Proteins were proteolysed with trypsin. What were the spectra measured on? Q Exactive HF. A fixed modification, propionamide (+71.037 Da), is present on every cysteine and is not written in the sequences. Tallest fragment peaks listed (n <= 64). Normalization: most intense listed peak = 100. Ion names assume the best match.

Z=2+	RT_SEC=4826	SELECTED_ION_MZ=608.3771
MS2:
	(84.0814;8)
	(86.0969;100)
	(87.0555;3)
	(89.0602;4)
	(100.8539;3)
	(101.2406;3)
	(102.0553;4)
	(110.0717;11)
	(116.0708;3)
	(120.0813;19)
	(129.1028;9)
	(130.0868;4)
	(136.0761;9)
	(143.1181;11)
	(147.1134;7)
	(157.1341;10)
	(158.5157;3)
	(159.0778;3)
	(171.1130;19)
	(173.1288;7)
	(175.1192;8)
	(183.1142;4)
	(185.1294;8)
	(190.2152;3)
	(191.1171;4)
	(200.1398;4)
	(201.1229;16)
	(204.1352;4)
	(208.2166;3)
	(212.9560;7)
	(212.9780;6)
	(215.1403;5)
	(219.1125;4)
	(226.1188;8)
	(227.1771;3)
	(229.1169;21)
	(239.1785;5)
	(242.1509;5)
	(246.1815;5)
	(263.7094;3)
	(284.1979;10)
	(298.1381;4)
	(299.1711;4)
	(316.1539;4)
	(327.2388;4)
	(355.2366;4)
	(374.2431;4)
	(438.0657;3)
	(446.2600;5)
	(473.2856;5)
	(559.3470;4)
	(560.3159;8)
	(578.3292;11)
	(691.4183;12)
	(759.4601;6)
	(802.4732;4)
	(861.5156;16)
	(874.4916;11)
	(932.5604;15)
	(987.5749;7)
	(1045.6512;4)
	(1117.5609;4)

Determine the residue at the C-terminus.
K, lysine.

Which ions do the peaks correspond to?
{"imm(L/I)": 86.0969, "b2": 171.1130, "imm(F)": 120.0813, "y9": 861.5156, "y10": 932.5604, "y7": 691.4183, "a2": 143.1181, "y6": 578.3292, "internal AL-CO": 157.1341, "b3": 284.1979, "y1-H2O": 129.1028, "internal AL": 185.1294, "imm(K-NH3)": 84.0814, "y1": 147.1134, "internal LAG": 242.1509, "y1-NH3": 130.0868, "y2": 204.1352, "b4": 355.2366, "y4": 374.2431, "a4": 327.2388, "y11": 1045.6512, "internal IL": 227.1771}

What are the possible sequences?
VALAGILGFGLGK
Confidence: 99%